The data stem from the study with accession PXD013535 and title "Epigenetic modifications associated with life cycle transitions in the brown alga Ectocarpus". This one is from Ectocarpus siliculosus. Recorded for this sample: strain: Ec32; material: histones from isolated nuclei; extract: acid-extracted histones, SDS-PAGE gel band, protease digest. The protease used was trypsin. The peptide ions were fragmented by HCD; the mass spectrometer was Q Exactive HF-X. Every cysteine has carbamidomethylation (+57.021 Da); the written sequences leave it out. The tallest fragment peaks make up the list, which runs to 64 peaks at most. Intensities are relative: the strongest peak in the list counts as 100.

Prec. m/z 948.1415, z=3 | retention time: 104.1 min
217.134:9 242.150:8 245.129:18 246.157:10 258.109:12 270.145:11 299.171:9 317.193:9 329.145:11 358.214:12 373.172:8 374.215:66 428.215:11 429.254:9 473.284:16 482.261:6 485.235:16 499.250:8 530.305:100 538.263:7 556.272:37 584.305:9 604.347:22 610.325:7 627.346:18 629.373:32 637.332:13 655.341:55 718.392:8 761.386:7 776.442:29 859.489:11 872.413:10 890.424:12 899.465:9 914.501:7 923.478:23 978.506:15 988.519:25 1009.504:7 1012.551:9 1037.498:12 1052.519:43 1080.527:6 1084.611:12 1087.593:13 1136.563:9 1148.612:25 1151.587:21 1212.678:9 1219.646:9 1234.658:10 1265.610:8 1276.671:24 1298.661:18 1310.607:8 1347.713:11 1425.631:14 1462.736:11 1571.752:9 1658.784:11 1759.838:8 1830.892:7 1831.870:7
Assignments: int(PF-CO) (217.13) | b3 (242.15) | int(PF) (245.13) | y2 (246.16) | int(AGE) (258.11) | b4 (299.17) | y3 (317.19) | int(AGEA) (329.15) | int(PFI) (358.21) | y4 (374.22) | b5 (428.22) | y5 (473.28) | b6 (499.25) | y6 (530.31) | b7-H2O (538.26) | b7 (556.27) | a8 (627.35) | y7 (629.37) | b8-H2O (637.33) | b8 (655.34) | y8 (776.44) | b10 (899.47) | y9 (923.48) | y10-CH4SO (988.52) | b11 (1012.55) | y20-NH3 2+ (1037.50) | y10 (1052.52) | y11-CH4SO (1087.59) | y11 (1151.59) | y12-CH4SO (1234.66) | y12 (1298.66) | y15 (1571.75) | y16 (1658.78) | y17 (1759.84)
Best match: AVAGEAGVPFIATSGSEFVEM[Oxidation]FVGVGAAR
Posterior probability: 0.99
Mods: oxidation on M21
Formula: C127H196N32O40S
Theoretical neutral mass: 2841.4007 Da
Precursor mass error: +0.7 ppm
Matched intensity: 68%
Bonds covered: 22 of 28
Protein match: FtsH protease (FTSH, D8LBE1)
Position in protein: 318-346
Organism: Ectocarpus siliculosus
Order not shown by the fragments: A1-A3, P9-F10, G15-E17, A28-R29
Further peaks fit a co-eluting peptide: SSIFDAGAGIM[Oxidation]LNPNFVK (2+), giving y5 (604.35) | y6 (718.39) | y8 (978.51) | y10 (1148.61) | y11 (1219.65) | y12 (1276.67) | y13 (1347.71) | y14 (1462.74)